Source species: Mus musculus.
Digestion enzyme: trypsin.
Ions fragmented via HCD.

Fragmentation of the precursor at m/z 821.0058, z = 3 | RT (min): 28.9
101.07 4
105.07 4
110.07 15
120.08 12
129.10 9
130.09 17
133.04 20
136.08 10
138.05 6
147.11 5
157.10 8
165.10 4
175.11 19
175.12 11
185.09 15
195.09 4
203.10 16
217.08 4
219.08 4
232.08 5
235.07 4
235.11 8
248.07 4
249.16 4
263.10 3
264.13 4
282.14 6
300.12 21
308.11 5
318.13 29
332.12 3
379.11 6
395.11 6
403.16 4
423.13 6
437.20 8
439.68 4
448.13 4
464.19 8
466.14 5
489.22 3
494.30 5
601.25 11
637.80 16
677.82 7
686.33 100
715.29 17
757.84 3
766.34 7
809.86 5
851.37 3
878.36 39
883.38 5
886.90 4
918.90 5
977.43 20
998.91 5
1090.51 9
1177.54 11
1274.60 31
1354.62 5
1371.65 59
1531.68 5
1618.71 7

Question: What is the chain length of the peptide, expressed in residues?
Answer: Residue count: 20.

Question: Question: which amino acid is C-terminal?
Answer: R, that is, arginine.

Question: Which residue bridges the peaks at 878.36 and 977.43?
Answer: Gap of 99.07 observed, consistent with residue mass 99.07 for valine (V).

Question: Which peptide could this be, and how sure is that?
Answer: TTDFC[+57.0215]AM[+15.9949]SC[+57.0215]PPSLVYNHC[+57.0215]ER (prob. 99%)

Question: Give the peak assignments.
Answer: 110.07 imm. H, 120.08 imm. F, 133.04 imm. C(cam), 136.08 imm. Y, 175.11 a2, 175.12 y1, 185.09 b2-H2O, 203.10 b2, 217.08 internal TD, 219.08 internal AM[+15.9949], 232.08 internal C[+57.0215]A, 235.07 internal M[+15.9949]S, 235.11 internal DF-CO, 248.07 internal SC[+57.0215], 263.10 internal DF, 264.13 internal PPS-H2O, 282.14 internal PPS, 300.12 b3-H2O, 308.11 internal FC[+57.0215], 318.13 b3, 379.11 internal C[+57.0215]AM[+15.9949], 395.11 internal M[+15.9949]SC[+57.0215], 423.13 internal DFC[+57.0215], 439.68 y6++, 464.19 y3, 466.14 internal C[+57.0215]AM[+15.9949]S, 489.22 y7++, 494.30 internal PPSLV, 601.25 y4, 637.80 y10++, 677.82 y11-NH3++, 686.33 y11++, 715.29 y5, 757.84 y12-NH3++, 766.34 y12++, 809.86 y13++, 851.37 y14-CH4SO++, 878.36 y6, 883.38 y14++, 886.90 y15-CH4SO++, 918.90 y15++, 977.43 y7, 998.91 y16++, 1090.51 y8, 1177.54 y9, 1274.60 y10, 1354.62 y11-NH3, 1371.65 y11, 1531.68 y12, 1618.71 y13

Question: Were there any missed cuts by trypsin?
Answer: No missed cleavages.

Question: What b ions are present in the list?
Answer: b2 and b3.

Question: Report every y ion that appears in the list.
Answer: y1, y3, y4, y5, y6, y7, y8, y9, y10, y11, y12, y13, y14, y15 and y16.

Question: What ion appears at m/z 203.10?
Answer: The peak at m/z 203.10 comes from b2, that is, the first 2 residues (TT), charge 1+.